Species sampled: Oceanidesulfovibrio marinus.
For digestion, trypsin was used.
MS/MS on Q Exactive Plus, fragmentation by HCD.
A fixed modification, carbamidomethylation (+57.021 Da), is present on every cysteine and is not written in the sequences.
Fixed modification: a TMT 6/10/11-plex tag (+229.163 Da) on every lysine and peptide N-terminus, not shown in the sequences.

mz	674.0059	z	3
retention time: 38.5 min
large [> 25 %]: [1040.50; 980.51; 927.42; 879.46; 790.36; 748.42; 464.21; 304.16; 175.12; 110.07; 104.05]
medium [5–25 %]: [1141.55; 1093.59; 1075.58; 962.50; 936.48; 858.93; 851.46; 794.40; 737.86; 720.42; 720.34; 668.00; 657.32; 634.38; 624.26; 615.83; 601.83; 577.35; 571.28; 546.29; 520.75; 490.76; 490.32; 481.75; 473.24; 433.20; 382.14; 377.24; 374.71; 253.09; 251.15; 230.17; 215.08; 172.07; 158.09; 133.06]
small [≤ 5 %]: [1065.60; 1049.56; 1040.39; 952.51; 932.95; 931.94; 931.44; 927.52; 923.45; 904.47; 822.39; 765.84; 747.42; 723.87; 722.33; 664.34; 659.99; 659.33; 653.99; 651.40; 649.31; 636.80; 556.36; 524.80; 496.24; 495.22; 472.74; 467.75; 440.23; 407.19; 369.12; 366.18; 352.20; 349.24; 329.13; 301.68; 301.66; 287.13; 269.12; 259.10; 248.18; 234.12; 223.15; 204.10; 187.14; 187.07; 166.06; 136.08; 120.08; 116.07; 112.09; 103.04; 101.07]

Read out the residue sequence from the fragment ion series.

Neutral precursor mass: 2018.996 Da, from m/z 674.0059 at charge 3+.

From a start of water plus a proton (19.018), the y ions read from the C-terminal end:
y1 175.12: +156.10 = R
y2 304.16: +129.04 = E
y3 433.20: +129.04 = E
y4 546.29: +113.09 = L/I
y6 790.36: +244.07 = a mass that would fit D + E, or M(+15.99) + P
y7 927.42: +137.06 = H
y8 1040.50: +113.08 = L/I
y9 1141.55: +101.05 = T
Last y ion to MH+: 878.45 = residues not identified by this step

b ions, from the N-terminus, starting at a proton (1.007):
b1 377.24: +376.23 = F with the terminal +229.16
b2 490.32: +113.08 = L/I
b3 577.35: +87.03 = S
b4 634.38: +57.03 = G
b5 748.42: +114.04 = N
b6 879.46: +131.04 = M
b7 980.51: +101.05 = T
b8 1093.59: +113.08 = L/I

Together the steps give FLSGNMTLH<gap 244.07>LEER, with each open stretch written as its mass. Any L could be I.

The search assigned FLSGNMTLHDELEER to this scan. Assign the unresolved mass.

- DE: calculated 244.070, observed 244.07
Peptide mass: 2018.993 Da (calculated).

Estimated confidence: confident
What each peak is: [(104.05, "immonium M"), (110.07, "immonium H"), (112.09, "immonium R-17"), (120.08, "immonium F"), (158.09, "y1-17"), (172.07, "internal GN"), (175.12, "y1"), (223.15, "internal LH-28"), (230.17, "cleaved tag"), (251.15, "internal LH"), (253.09, "internal HD"), (259.10, "internal SGN"), (287.13, "y2-17"), (304.16, "y2"), (349.24, "a1"), (352.20, "internal TLH"), (366.18, "internal LHD"), (377.24, "b1"), (382.14, "internal HDE"), (433.20, "y3"), (464.21, "y7(2+)"), (490.32, "b2"), (495.22, "internal LHDE"), (520.75, "y8(2+)"), (546.29, "y4"), (571.28, "y9(2+)"), (577.35, "b3"), (615.83, "b9(2+)"), (634.38, "b4"), (636.80, "y10(2+)"), (657.32, "y5-18"), (664.34, "b10-18(2+)"), (668.00, "prec-18(3+)"), (720.42, "a5"), (722.33, "y12(2+)"), (737.86, "b11(2+)"), (748.42, "b5"), (765.84, "y13(2+)"), (790.36, "y6"), (794.40, "b12(2+)"), (822.39, "y14(2+)"), (851.46, "a6"), (858.93, "b13(2+)"), (879.46, "b6"), (923.45, "b14(2+)"), (927.42, "y7"), (952.51, "a7"), (962.50, "b7-18"), (980.51, "b7"), (1040.50, "y8"), (1065.60, "a8"), (1075.58, "b8-18"), (1093.59, "b8"), (1141.55, "y9")]